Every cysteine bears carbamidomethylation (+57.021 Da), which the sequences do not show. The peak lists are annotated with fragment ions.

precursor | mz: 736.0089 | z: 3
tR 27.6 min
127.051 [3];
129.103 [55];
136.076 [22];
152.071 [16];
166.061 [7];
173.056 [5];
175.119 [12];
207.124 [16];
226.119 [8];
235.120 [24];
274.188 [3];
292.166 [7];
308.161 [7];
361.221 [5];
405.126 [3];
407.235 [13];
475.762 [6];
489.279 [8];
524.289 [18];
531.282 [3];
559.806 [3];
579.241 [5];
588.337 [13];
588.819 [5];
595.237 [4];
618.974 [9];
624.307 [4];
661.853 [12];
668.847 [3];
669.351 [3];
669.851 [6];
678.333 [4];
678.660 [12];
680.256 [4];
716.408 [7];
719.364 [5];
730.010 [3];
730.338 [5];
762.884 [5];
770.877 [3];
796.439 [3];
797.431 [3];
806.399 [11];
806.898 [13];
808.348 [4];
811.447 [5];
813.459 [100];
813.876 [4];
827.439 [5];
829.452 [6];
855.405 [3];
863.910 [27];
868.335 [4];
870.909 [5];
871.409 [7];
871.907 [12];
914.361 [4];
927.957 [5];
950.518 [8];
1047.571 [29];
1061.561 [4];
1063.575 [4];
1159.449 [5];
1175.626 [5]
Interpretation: no peptide assigned
Neutral mass: 2205.005 Da

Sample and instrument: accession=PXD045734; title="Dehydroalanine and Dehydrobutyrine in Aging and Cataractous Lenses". The biological source of the sample is Homo sapiens. Experimental condition: material: lens fiber cells; extract: urea-insoluble fraction. The protease here was trypsin. Acquisition: HCD on Q Exactive.